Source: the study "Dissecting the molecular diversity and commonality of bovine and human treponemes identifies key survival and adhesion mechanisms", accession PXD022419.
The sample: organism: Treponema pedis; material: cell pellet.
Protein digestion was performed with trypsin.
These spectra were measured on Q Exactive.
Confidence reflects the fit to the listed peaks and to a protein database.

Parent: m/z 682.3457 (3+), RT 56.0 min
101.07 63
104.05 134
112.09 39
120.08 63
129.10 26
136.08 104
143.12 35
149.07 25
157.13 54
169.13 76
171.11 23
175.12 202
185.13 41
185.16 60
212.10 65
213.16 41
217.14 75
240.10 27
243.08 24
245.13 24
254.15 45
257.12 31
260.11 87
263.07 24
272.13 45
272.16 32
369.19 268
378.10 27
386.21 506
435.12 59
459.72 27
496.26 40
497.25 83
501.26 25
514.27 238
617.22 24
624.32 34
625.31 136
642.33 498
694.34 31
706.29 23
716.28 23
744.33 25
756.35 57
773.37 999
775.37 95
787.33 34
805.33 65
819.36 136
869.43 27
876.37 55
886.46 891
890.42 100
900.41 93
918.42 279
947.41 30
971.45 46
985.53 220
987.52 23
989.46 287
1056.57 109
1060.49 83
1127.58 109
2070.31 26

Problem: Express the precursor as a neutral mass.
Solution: Evaluating 3 × (m/z − 1.00728) gives 2044.015 Da.

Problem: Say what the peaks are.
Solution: 175.12 (y1) | 386.21 (y3) | 514.27 (y4) | 642.33 (y5) | 773.37 (y6) | 886.46 (y7) | 985.53 (y8) | 1056.57 (y9) | 185.13 (b2) | 272.16 (b3) | 819.36 (b8) | 918.42 (b9) | 989.46 (b10) | 1060.49 (b11) | 272.13 (y2-NH3) | 369.19 (y3-NH3) | 496.26 (y4-H2O) | 497.25 (y4-NH3) | 625.31 (y5-NH3) | 756.35 (y6-NH3) | 869.43 (y7-NH3) | 254.15 (b3-H2O) | 744.33 (b7-H2O) | 900.41 (b9-H2O) | 971.45 (b10-H2O) | 157.13 (a2) | 143.12 (int. VA-CO) | 171.11 (int. VA) | 185.16 (int. VI-CO) | 212.10 (int. PN) | 213.16 (int. VI) | 217.14 (int. IM-CO) | 245.13 (int. IM) | 257.12 (int. QQ) | 260.11 (int. MQ) | 263.07 (int. M[Oxidation]D) | 378.10 (int. M[Oxidation]DD) | 435.12 (int. M[Oxidation]DDG) | 101.07 (imm(Q)) | 104.05 (imm(M)) | 112.09 (imm(R-NH3))

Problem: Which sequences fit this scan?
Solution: IASLM[Oxidation]DDGVAAVIMQQPNR - 99%

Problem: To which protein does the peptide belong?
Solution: Glycine dehydrogenase subunit 1 (gcvP1, S5ZVJ8, Treponema pedis), residues 188 to 206.

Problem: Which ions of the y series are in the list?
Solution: y1, y3, y4, y5, y6, y7, y8 and y9.

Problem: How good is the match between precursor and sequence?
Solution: The calculated value is m/z 682.3433, and the resulting error is +3.5 ppm.

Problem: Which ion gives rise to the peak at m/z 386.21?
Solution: Peak at m/z 386.21, assigned y3: the last 3 residues (PNR), charge 1+.